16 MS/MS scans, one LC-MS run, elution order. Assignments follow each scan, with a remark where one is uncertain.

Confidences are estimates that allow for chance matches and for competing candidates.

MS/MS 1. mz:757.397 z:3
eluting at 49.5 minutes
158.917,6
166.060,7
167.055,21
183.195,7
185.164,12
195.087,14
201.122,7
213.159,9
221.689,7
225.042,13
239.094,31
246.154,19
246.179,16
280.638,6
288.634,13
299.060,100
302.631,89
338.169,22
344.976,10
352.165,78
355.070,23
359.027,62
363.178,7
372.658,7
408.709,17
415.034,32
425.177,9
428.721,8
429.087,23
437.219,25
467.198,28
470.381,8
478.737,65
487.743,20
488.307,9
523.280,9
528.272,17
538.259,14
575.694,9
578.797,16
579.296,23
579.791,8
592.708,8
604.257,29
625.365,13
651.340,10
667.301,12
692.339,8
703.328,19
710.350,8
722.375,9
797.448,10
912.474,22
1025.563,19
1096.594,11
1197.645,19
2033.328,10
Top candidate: HGSGQHVLGTVTAIDATHIEVK
Match probability: 99%
Organism: Nitrospira moscoviensis
Fragment assignments: int(VL-CO) at 185.16; b2 at 195.09; int(TV) at 201.12; int(VL) at 213.16; y2 at 246.18; b6^2 at 302.63; b7^2 at 352.17; b8^2 at 408.71; int(DATH) at 425.18; b9^2 at 437.22; b5 at 467.20; b10-H2O^2 at 478.74; b10^2 at 487.74; y4 at 488.31; b11-H2O^2 at 528.27; b12-H2O^2 at 578.80; b12-H2O^2 13C at 579.30; b6 at 604.26; y5 at 625.37; b7 at 703.33; y7 at 797.45; y8 at 912.47; y9 at 1025.56; y10 at 1096.59; y11 at 1197.65

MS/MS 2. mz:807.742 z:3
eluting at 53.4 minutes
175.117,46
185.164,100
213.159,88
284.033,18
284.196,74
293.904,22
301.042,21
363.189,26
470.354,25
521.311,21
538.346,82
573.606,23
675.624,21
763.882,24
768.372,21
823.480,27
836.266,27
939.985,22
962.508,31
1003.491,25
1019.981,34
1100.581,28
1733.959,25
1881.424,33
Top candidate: LVAVC[+57.0215]LTHGHADHADGLDHLLR at M+1
Match probability: 90%
Organism: Nitrospira moscoviensis
Fragment assignments: y1 at 175.12; a2 at 185.16; b2 at 213.16; b3 at 284.20; y4-NH3 at 521.31; y4 at 538.35; y14^2 at 763.88; y7 at 823.48

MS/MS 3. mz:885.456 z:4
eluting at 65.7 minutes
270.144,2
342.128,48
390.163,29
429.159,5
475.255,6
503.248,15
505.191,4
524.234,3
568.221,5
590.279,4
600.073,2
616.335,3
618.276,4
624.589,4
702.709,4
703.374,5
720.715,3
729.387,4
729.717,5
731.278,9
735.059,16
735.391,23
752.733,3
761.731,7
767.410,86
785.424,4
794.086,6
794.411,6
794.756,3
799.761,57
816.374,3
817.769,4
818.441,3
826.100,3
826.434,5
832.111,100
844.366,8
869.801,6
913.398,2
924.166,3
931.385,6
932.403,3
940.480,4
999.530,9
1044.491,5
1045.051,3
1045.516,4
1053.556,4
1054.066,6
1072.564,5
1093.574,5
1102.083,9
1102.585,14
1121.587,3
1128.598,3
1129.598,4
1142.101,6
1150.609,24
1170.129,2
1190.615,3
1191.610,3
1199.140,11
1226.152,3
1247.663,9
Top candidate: LSPEDPEYLPPPPPTAFPARPTARPETAAAGPAR at M+1
Match probability: 90%
Organism: Nitrospira moscoviensis
Fragment assignments: int(PTA) at 270.14; int(PED) at 342.13; int(PEY) at 390.16; int(SPED) at 429.16; int(PEYL) at 503.25; int(DPEY) at 505.19; b5-H2O at 524.23; int(PEDPE) at 568.22; y21^3 at 702.71; y22^3 at 735.06; y22^3 13C at 735.39; y23^3 at 767.41; y24^3 at 799.76; y25^3 at 832.11; y26^3 at 869.80; b8-H2O at 913.40; y27^3 at 924.17; y10 at 940.48; y29^3 at 999.53; b9 at 1044.49; y21-NH3^2 at 1045.05; y21^2 at 1053.56; y21^2 13C at 1054.07; y22-NH3^2 at 1093.57; y22^2 at 1102.08; y22^2 13C at 1102.59; y23-NH3^2 at 1142.10; y23^2 at 1150.61; y24-NH3^2 at 1190.62; y24^2 at 1199.14; y25^2 at 1247.66

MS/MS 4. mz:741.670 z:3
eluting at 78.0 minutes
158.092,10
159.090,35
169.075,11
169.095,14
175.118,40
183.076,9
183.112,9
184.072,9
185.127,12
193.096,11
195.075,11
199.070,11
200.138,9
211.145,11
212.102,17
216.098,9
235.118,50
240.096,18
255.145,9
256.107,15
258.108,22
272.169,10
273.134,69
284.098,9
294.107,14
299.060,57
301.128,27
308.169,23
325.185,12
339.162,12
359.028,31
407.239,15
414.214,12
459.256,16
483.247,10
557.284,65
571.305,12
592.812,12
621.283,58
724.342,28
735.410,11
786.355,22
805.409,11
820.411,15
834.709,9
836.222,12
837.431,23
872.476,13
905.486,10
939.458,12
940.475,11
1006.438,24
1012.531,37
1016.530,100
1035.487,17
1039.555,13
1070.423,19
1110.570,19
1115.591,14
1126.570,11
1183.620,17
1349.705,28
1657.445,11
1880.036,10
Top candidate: GLHVMDALSEVGYNDPAM[+15.9949]MR at M+1
Match probability: 45%
Lower-ranked matches: GLHVMDALSEVGYNDPAMM[+15.9949]R at M+1 (45%)
The doubt is over which residue is modified.
Organism: Nitrospira moscoviensis
Fragment assignments, assuming the first: y1-NH3 at 158.09; y1 at 175.12; b3 at 308.17; b4 at 407.24; y5-CH4SO at 557.28; y5 at 621.28; b7 at 724.34; y7-CH4SO at 786.36; b8 at 837.43; y9-CH4SO at 1006.44; b10-H2O at 1035.49

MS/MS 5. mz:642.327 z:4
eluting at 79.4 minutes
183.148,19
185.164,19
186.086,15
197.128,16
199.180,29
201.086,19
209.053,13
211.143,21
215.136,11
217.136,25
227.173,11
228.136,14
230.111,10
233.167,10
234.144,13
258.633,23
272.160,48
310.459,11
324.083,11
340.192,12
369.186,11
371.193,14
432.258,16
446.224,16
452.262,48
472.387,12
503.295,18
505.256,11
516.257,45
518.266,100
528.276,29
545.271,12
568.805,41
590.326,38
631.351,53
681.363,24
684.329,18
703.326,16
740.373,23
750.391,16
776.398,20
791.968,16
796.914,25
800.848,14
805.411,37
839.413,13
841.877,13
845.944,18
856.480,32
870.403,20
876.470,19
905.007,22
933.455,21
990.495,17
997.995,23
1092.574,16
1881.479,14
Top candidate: TGLIWEQEPDRIHDVWSASVAR at M+1
Match probability: 90%
Organism: Nitrospira moscoviensis
Fragment assignments: b3 at 272.16; y4 at 432.26; y5 at 503.30; y6 at 590.33; y7 at 776.40; y16^2 at 933.46; y9 at 990.50; y17^2 at 998.00

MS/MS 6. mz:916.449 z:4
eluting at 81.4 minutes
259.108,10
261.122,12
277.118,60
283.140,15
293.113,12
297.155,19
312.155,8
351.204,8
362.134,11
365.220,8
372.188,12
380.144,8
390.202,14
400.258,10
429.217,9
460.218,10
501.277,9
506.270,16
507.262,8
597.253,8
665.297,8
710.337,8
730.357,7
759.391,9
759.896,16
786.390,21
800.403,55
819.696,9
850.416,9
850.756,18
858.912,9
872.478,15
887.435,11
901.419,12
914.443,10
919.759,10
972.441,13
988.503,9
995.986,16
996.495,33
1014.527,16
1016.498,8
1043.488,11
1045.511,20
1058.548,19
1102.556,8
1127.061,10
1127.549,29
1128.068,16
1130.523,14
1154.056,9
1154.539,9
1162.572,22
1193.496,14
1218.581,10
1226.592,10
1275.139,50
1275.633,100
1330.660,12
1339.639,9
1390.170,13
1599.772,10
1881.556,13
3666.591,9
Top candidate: EFIYESLTQPQAYVYLDYRHEGPPKEYPAR at M+3
Match probability: 45%
Lower-ranked matches: EFIYESLTQ[+0.9840]PQAYVYLDYRHEGPPKEYPAR at M+2 (35%); EFIYESLTQPQ[+0.9840]AYVYLDYRHEGPPKEYPAR at M+2 (5%)
The 1 Da shift has two readings: isotope or deamidation.
Organism: Nitrospira moscoviensis
Fragment assignments, assuming the first: b2-H2O at 259.11; b2 at 277.12; int(PQA) at 297.16; int(YES-H2O) at 362.13; b3-H2O at 372.19; int(YES) at 380.14; b3 at 390.20; int(PQAY) at 460.22; y4 at 506.27; y13^2 at 800.40; y21^3 at 850.42; y21^3 13C at 850.76; y15^2 at 914.44; y16^2 at 995.99; y16^2 13C at 996.50; y9 at 1014.53; y17^2 at 1045.51; y18^2 at 1127.06; y19-NH3^2 at 1154.06; y19^2 at 1162.57; y20^2 at 1226.59; y21^2 at 1275.14; y21^2 13C at 1275.63; y22-NH3^2 at 1330.66; y13 at 1599.77

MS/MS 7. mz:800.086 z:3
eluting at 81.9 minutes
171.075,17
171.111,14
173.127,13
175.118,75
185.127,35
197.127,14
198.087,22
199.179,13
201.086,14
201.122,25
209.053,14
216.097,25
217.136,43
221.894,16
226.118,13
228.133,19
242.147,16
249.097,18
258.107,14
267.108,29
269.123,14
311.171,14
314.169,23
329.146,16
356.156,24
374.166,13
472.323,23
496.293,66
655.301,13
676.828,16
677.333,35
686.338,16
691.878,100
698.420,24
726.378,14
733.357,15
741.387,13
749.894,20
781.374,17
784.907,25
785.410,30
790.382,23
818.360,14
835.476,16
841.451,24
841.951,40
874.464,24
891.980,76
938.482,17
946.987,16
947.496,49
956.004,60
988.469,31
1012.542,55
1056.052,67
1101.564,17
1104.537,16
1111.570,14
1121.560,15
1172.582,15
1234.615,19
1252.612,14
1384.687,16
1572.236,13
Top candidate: ASQSLQTLADYLDRHPEALIR at M+1
Match probability: 99%
Fragment assignments: int(SL-CO) at 173.13; y1 at 175.12; int(LA) at 185.13; int(SQ-H2O) at 198.09; int(EA) at 201.09; int(SL) at 201.12; int(SQ) at 216.10; int(LQ) at 242.15; b3-H2O at 269.12; int(EAL) at 314.17; b4-H2O at 356.16; b4 at 374.17; y4 at 472.32; y8^2 at 496.29; y11^2 at 691.88; y6 at 698.42; y13^2 at 784.91; y13^2 13C at 785.41; y7 at 835.48; y14^2 at 841.45; y14^2 13C at 841.95; y15^2 at 891.98; y16-NH3^2 at 947.50; y16^2 at 956.00; y17^2 at 1012.54; y18^2 at 1056.05; y19-NH3^2 at 1111.57

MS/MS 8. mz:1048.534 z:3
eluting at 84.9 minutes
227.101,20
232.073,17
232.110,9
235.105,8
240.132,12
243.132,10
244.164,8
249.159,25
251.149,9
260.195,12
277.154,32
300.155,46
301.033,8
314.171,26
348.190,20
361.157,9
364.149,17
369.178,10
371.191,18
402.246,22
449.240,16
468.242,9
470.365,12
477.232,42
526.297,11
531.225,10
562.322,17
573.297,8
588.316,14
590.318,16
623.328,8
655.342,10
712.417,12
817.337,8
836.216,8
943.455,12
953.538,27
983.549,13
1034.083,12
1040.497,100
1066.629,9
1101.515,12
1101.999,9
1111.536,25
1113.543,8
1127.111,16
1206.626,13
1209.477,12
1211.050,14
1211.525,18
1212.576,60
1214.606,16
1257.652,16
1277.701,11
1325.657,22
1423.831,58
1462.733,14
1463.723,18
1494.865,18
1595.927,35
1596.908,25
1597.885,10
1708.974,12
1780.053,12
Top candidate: AEVAC[+57.0215]VTC[+57.0215]GQTGEAITAPLFLGKLEHEIK at M+1
Match probability: 90%
Lower-ranked matches: AEVAC[+57.0215]VTC[+57.0215]GQ[+0.9840]TGEAITAPLFLGKLEHEIK (5%)
The 1 Da shift has two readings: isotope or deamidation.
Organism: Nitrospira moscoviensis
Fragment assignments, assuming the first: y2 at 260.20; b3 at 300.16; int(EAI) at 314.17; b4 at 371.19; y4 at 526.30; b5 at 531.23; y5 at 655.34; y12^2 at 712.42; y8 at 953.54; y18^2 at 983.55; y19^2 at 1034.08; y9 at 1066.63; y22^2 at 1206.63; y12 at 1423.83; y27-H2O^2 at 1462.73; y13 at 1494.87; y14 at 1595.93; y15 at 1708.97; y16 at 1780.05

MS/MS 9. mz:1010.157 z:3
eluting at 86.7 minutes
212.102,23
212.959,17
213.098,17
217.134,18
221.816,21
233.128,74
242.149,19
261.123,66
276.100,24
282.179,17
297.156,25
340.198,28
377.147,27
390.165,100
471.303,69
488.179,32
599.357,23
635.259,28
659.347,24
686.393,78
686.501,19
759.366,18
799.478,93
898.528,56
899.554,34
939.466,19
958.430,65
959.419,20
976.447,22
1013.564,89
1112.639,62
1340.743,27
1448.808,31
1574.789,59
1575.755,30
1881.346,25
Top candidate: ETM[+15.9949]QFFDKYGYPYEVVDVLSQPAKR at M+2
Match probability: 90%
Organism: Nitrospira moscoviensis
Fragment assignments: int(QPA) at 297.16; int(TM[+15.9949]Q) at 377.15; int(PYE) at 390.17; y4 at 471.30; b4-H2O at 488.18; y5 at 599.36; b5-H2O at 635.26; y6 at 686.39; y7 at 799.48; y9 at 1013.56; y10 at 1112.64; y12 at 1340.74

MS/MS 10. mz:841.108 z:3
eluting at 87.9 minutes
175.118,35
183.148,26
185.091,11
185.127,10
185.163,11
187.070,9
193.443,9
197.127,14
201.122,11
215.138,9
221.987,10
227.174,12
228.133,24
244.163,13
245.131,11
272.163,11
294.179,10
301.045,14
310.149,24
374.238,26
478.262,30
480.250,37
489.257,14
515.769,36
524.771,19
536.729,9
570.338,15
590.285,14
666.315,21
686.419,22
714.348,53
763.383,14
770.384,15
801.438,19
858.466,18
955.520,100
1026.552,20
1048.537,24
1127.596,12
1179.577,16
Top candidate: ATHLAGDPITAMLTTAPGN[+0.9840]GAAIGGLK at M+1
Match probability: 90%
Organism: Nitrospira moscoviensis
Fragment assignments: int(LA) at 185.13; int(IT-H2O) at 197.13; int(IT) at 215.14; int(IGG) at 228.13; y5^2 at 244.16; int(ML) at 245.13; b3 at 310.15; y4 at 374.24; y11^2 at 478.26; b10-H2O^2 at 480.25; b10^2 at 489.26; b11-H2O^2 at 515.77; b11^2 at 524.77; b12^2 at 590.29; b7 at 666.32; y8 at 686.42; y9 at 801.44; y10 at 858.47; y11 at 955.52; y12 at 1026.55; b11 at 1048.54; y13 at 1127.60; b12 at 1179.58

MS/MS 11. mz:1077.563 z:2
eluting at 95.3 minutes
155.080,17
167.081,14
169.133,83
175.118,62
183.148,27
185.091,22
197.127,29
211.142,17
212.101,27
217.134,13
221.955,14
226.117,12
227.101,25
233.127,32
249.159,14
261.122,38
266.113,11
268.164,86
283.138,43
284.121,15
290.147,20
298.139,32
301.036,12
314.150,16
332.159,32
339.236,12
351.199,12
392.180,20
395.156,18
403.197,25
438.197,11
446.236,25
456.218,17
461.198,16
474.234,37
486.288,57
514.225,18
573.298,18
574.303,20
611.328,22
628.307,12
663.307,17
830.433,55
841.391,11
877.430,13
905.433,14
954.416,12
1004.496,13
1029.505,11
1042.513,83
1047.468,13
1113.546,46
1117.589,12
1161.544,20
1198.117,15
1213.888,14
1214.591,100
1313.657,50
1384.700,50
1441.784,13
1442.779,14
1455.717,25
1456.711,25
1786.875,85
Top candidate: GLPVPSFAAVTAPDALAEAAER at M+1
Match probability: 99%
Organism: Nitrospira moscoviensis
Fragment assignments: y1 at 175.12; b3 at 268.16; int(APD) at 284.12; int(FAA) at 290.15; int(PSF-H2O) at 314.15; int(PSF) at 332.16; int(PSFA) at 403.20; y4 at 446.24; int(PSFAA) at 474.23; int(PSFAAV) at 573.30; int(PSFAAV) 13C at 574.30; y6-H2O at 628.31; y8 at 830.43; y10 at 1042.51; y11 at 1113.55; y12 at 1214.59; y13 at 1313.66; y14 at 1384.70; y18 at 1786.88

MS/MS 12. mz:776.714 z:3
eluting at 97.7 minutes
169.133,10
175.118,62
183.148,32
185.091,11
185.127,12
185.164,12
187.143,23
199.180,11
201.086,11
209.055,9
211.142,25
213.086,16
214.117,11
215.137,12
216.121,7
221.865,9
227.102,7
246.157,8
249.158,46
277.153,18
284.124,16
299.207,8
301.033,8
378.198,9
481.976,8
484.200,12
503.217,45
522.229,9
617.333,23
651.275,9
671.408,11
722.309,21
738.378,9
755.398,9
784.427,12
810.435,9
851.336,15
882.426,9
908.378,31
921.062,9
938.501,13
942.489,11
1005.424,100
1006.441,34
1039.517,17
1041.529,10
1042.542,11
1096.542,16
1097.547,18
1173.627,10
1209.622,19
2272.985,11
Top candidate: TLDGTLHAMVGLIPGEAEMTDR at M+1
Match probability: 99%
Organism: Nitrospira moscoviensis
Fragment assignments: y1 at 175.12; int(IP-CO) at 183.15; a2 at 187.14; int(EA) at 201.09; int(IP) at 211.14; b2 at 215.14; int(PGE) at 284.12; int(PGEAE) at 484.20; y9^2 at 503.22; y4 at 522.23; y5 at 651.28; y6 at 722.31; b7 at 738.38; y8 at 908.38; y9 at 1005.42; b10 at 1039.52; b11 at 1096.54; b11 13C at 1097.55; b12 at 1209.62

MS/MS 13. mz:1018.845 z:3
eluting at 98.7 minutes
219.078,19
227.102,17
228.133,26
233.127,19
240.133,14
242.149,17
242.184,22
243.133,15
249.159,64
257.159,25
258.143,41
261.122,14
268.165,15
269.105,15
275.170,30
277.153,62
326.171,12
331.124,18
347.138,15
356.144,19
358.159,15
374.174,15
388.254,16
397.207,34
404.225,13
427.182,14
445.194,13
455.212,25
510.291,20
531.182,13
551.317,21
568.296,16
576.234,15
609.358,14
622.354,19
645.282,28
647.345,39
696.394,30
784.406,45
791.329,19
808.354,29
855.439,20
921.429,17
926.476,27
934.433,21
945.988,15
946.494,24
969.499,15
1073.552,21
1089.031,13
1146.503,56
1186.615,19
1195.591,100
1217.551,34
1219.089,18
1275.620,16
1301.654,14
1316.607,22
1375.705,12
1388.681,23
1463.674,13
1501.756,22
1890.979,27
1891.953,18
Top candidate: SMQSDLEMLKPVEELKPEEFAAYIQK at M+1
Match probability: 90%
Organism: Nitrospira moscoviensis
Fragment assignments: b2 at 219.08; y2-H2O at 257.16; y2-NH3 at 258.14; y2 at 275.17; int(PVE) at 326.17; int(QSD) at 331.12; b3 at 347.14; int(PEE) at 356.14; int(DLE) at 358.16; int(LEM) at 374.17; y3 at 388.25; int(SDLE) at 445.19; int(PVEE) at 455.21; b5-H2O at 531.18; y4 at 551.32; int(PVEEL) at 568.30; y5 at 622.35; int(PEEFAA) at 645.28; int(PVEELK) at 696.39; b7 at 791.33; y16^2 at 945.99; y16^2 13C at 946.49; y8 at 969.50; b10-NH3 at 1146.50; y10 at 1195.59; y22-H2O^2 at 1301.65; y16 at 1890.98

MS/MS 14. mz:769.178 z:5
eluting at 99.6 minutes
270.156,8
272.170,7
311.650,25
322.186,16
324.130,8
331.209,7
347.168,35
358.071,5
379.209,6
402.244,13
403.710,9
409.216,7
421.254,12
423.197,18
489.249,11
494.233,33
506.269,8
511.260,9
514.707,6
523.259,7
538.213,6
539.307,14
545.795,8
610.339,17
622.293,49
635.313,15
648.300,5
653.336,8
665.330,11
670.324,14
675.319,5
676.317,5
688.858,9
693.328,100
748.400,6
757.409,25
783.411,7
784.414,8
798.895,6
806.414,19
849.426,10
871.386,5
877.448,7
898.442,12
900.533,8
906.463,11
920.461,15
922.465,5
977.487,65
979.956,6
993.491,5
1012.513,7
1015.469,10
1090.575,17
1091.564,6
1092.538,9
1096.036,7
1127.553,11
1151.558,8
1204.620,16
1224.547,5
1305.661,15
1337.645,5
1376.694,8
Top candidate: HGEVAQAIADGTATVVEHDGAITGYATNLGYFAHAVGR at M+2
Match probability: 99%
Organism: Nitrospira moscoviensis
Fragment assignments: y5^2 at 270.16; b6^2 at 311.65; b3 at 324.13; y3 at 331.21; b7^2 at 347.17; y7^2 at 379.21; y4 at 402.24; b8^2 at 403.71; b4 at 423.20; y9^2 at 489.25; b5 at 494.23; y5 at 539.31; y10^2 at 545.80; y6 at 610.34; b6 at 622.29; y12^2 at 653.34; a7 at 665.33; b7-H2O at 675.32; b7-H2O 13C at 676.32; y13^2 at 688.86; b7 at 693.33; y7 at 757.41; y15^2 at 798.90; b8 at 806.41; y16^2 at 849.43; b9 at 877.45; y8 at 920.46; y9 at 977.49; b20^2 at 979.96; b21^2 at 1015.47; y10 at 1090.58; y21^2 at 1096.04; y22-H2O^2 at 1151.56; y11 at 1204.62; y12 at 1305.66; y13 at 1376.69

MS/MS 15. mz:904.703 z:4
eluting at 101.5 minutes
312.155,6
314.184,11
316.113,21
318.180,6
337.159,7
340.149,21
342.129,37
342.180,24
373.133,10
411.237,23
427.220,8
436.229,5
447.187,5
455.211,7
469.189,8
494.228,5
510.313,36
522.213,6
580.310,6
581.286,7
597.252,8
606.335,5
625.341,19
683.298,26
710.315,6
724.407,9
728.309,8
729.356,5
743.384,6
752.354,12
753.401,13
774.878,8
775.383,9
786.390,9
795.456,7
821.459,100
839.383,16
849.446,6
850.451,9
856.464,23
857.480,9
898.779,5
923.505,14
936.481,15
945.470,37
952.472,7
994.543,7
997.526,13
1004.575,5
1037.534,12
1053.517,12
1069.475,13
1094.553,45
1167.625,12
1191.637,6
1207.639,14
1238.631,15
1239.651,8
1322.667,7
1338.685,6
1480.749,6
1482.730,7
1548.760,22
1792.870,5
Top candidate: EIDEAGIFAVVHAQPFPPFPEDIGTDPVDVHVR at M+2
Match probability: 90%
Organism: Nitrospira moscoviensis
Fragment assignments: int(DPV) at 312.16; int(DEA) at 316.11; int(GIF) at 318.18; int(HAQ) at 337.16; b3-H2O at 340.15; int(PED) at 342.13; int(PFP) at 342.18; int(DEAG) at 373.13; y7^2 at 411.24; int(VHAQ) at 436.23; int(PEDI) at 455.21; b4-H2O at 469.19; y4 at 510.31; b6-H2O at 597.25; y5 at 625.34; int(PPFPED) at 683.30; y6 at 724.41; y14^2 at 774.88; y14^2 13C at 775.38; y7 at 821.46; y8 at 936.48; y17^2 at 945.47; y9 at 1037.53; y10 at 1094.55; y11 at 1207.64; y12 at 1322.67; b14 at 1480.75; y14 at 1548.76; y16 at 1792.87

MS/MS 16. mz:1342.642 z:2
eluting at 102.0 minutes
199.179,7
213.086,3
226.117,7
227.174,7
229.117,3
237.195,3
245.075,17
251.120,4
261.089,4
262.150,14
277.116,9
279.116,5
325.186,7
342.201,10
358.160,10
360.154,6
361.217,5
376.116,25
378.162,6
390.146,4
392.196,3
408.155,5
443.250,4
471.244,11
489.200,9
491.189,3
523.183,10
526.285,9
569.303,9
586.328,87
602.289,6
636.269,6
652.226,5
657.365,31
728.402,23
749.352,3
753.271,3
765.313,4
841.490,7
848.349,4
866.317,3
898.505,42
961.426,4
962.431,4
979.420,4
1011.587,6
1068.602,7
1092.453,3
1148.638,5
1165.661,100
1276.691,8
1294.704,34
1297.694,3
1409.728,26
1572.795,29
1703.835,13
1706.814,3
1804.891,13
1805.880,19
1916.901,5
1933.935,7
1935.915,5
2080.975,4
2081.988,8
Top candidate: LIDEMFETMYDEPGIGLAAPQVSR at M+2
Match probability: 99%
Organism: Nitrospira moscoviensis
Fragment assignments: a2 at 199.18; int(PQ) at 226.12; b2 at 227.17; int(ID) at 229.12; int(DE) at 245.08; int(MF-CO) at 251.12; int(EM) at 261.09; y2 at 262.15; int(FE) at 277.12; int(MF) at 279.12; int(PQV) at 325.19; b3 at 342.20; int(IDE) at 358.16; int(FET-H2O) at 360.15; y3 at 361.22; int(DEM) at 376.12; int(FET) at 378.16; int(EMF-H2O) at 390.15; int(EMF) at 408.16; a4 at 443.25; b4 at 471.24; int(IDEM) at 489.20; int(DEMF) at 523.18; y5-NH3 at 569.30; y5 at 586.33; b5 at 602.29; y6 at 657.37; y7 at 728.40; b6 at 749.35; y8 at 841.49; y9 at 898.51; b8-H2O at 961.43; b8-H2O 13C at 962.43; y10 at 1011.59; y11 at 1068.60; y12-NH3 at 1148.64; y12 at 1165.66; y13-H2O at 1276.69; y13 at 1294.70; y14 at 1409.73; y15 at 1572.80; y16 at 1703.84; y17 at 1804.89; y17 13C at 1805.88; y18-NH3 at 1916.90; y18 at 1933.94; y19 at 2080.98; y19 13C at 2081.99

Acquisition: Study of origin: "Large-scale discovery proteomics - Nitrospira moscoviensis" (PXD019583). Species sampled: Nitrospira moscoviensis. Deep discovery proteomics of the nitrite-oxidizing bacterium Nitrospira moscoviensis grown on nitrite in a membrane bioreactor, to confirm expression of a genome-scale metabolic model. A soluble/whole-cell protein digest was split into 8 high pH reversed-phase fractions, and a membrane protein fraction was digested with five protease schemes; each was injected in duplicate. Experimental condition: run type: fraction series; strain: M-1; genome: NZ_CP011801.1; material: cells; medium: NOB mineral salts medium with nitrite; setting: membrane bioreactor, steady state; extract: soluble protein fraction, high pH reversed-phase fractionated; fraction: high pH fraction 6. Digestion protease: trypsin. Instrument for these spectra: Q Exactive.